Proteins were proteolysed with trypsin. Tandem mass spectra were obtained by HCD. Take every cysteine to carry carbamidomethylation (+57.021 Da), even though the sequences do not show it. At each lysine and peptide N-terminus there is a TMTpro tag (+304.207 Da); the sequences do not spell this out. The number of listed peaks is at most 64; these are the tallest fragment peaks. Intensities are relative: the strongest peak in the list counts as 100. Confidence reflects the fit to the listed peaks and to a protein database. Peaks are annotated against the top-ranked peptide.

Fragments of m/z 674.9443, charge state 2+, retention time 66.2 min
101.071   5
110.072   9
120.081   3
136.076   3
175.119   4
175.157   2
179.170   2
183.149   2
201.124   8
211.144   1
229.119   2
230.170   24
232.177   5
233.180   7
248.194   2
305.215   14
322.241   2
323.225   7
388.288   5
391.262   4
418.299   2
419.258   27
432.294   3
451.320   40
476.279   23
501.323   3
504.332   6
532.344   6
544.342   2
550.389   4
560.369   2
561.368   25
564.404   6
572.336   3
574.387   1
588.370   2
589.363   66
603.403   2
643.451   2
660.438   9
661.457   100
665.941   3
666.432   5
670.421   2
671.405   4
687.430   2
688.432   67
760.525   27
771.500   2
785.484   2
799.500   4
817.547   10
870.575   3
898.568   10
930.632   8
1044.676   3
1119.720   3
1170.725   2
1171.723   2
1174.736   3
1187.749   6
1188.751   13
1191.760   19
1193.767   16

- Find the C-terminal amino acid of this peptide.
  It is lysine (K).

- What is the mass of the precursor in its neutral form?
  1347.874 Da [(m/z − 1.00728) × 2].

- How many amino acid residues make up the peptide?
  Number of residues: 7.

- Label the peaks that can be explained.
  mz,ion
451.320,y1
564.404,y2
661.457,y3
760.525,y4
930.632,y6
419.258,b1
476.279,b2
589.363,b3
688.432,b4
785.484,b5
898.568,b6
643.451,y3-H2O
572.336,b3-NH3
670.421,b4-H2O
671.405,b4-NH3
391.262,a1
561.368,a3
660.438,a4
870.575,a6
665.941,precursor-H2O^2
666.432,precursor-NH3^2
183.149,internal PL-CO
211.144,internal PL
305.215,whole tag

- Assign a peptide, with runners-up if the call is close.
  NGIVPLK
Confidence: almost certain
Alternatives: none